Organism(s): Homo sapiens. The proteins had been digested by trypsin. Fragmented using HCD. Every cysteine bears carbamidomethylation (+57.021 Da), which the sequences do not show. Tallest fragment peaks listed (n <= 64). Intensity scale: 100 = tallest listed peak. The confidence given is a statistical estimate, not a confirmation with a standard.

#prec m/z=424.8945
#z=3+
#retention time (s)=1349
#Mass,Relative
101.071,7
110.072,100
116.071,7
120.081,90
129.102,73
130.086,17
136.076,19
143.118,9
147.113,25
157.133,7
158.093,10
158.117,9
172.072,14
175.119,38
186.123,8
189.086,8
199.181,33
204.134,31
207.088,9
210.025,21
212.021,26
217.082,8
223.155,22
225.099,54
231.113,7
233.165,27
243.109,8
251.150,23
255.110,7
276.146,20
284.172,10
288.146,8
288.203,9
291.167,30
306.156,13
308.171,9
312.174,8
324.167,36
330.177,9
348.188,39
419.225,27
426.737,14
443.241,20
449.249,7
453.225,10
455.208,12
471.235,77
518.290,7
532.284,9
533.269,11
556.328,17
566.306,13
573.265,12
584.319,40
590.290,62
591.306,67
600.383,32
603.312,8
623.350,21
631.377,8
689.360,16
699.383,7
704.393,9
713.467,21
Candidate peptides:
  HSVFIVGNAGSGK (prob. 99%)
Modified residues: none; Theoretical neutral mass: 1271.6622 Da; Error: -0.4 ppm; Protein match: Dynein axonemal heavy chain 17 (DNAH17, Q9UFH2); Protein positions: 2122-2134; Organism: Homo sapiens; Residues the ladder does not order: H1-S2
Peak annotations: 110.072 = Imm-H | 120.081 = Imm-F | 129.102 = y1-H2O | 130.086 = y1-NH3 | 147.113 = y1 | 172.072 = int. GN | 186.123 = y2-H2O | 204.134 = y2 | 207.088 = b2-H2O | 225.099 = b2 | 243.109 = int. GNA | 291.167 = y3 | 306.156 = b3-H2O | 324.167 = b3 | 330.177 = y4-H2O | 348.188 = y4 | 419.225 = y5 | 443.241 = a4 | 453.225 = b4-H2O | 471.235 = b4 | 533.269 = y6 | 556.328 = a5 | 566.306 = b5-H2O | 573.265 = y7-NH3 | 584.319 = b5 | 590.290 = y7 | 689.360 = y8